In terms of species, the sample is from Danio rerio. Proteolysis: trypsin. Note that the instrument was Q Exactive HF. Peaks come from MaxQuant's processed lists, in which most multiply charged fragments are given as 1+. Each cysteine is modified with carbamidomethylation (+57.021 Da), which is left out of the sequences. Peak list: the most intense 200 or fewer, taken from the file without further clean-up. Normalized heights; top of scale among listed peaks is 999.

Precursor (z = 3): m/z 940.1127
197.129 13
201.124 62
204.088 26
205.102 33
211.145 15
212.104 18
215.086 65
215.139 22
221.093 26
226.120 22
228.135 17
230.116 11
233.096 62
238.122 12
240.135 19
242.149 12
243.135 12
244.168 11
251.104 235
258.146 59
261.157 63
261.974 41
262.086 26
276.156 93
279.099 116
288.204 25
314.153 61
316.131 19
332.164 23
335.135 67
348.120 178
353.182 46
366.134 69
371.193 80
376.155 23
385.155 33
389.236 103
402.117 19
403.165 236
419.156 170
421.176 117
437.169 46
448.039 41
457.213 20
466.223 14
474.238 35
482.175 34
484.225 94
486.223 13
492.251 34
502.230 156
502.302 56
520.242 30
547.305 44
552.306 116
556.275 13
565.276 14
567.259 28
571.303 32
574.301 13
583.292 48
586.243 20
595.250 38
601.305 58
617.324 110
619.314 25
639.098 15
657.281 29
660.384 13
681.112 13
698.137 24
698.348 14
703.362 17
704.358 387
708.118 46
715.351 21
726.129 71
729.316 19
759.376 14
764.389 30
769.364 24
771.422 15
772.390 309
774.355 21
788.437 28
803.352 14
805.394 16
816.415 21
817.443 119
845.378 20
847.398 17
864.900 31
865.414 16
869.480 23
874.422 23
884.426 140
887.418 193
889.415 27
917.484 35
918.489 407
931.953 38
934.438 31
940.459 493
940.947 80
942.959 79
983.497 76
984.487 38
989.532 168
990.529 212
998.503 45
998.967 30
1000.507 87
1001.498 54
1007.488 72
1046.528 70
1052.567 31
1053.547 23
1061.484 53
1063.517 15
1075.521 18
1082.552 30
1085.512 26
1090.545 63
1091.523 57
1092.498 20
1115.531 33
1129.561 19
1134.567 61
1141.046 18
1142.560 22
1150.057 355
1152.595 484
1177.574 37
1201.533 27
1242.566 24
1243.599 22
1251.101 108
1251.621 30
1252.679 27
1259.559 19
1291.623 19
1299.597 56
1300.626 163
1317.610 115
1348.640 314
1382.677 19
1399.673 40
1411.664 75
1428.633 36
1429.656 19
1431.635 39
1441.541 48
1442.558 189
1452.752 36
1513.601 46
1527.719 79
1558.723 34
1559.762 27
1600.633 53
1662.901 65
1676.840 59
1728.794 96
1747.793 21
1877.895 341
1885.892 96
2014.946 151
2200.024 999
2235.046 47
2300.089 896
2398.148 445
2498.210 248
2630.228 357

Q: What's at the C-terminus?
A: Lysine, written K.

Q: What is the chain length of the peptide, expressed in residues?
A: It contains 25 residues.

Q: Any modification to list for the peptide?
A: Negative.

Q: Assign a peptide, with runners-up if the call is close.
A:
- STMTVVWERPSLDGGSDIDGYYLEK: confident, 99%

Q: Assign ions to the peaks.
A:
- 276.16: y2 +EK
- 389.24: y3 +L
- 552.31: y4 +Y
- 772.39: y6 +GY
- 887.42: y7 +D
- 1000.51: y8 +I
- 1115.53: y9 +D
- 1259.56: y11 +GS
- 1431.64: y13 +DG
- 1728.79: y16 +PSL
- 864.90: y16²⁺
- 942.96: y17²⁺ +R
- 1007.49: y18²⁺ +E
- 2200.02: y19 +W
- 1150.06: y20²⁺ +V
- 2398.15: y21 +V
- 2630.23: y23 +MT
- 421.18: b4
- 520.24: b5 +V
- 619.31: b6 +V
- 805.39: b7 +W
- 934.44: b8 +E
- 1090.55: b9 +R
- 1559.76: b14
- 258.15: y2-H2O
- 698.35: y5-NH3
- 492.25: y8-NH3²⁺
- 1242.57: y11-NH3
- 1299.60: y12-NH3
- 1527.72: y14-NH3
- 998.97: y18-NH3²⁺
- 1091.52: y19-H2O²⁺
- 1141.05: y20-H2O²⁺
- 403.17: b4-H2O
- 502.23: b5-H2O
- 601.31: b6-H2O
- 314.15: internal MTV-H2O
- 332.16: internal MTV
- 571.30: internal VWER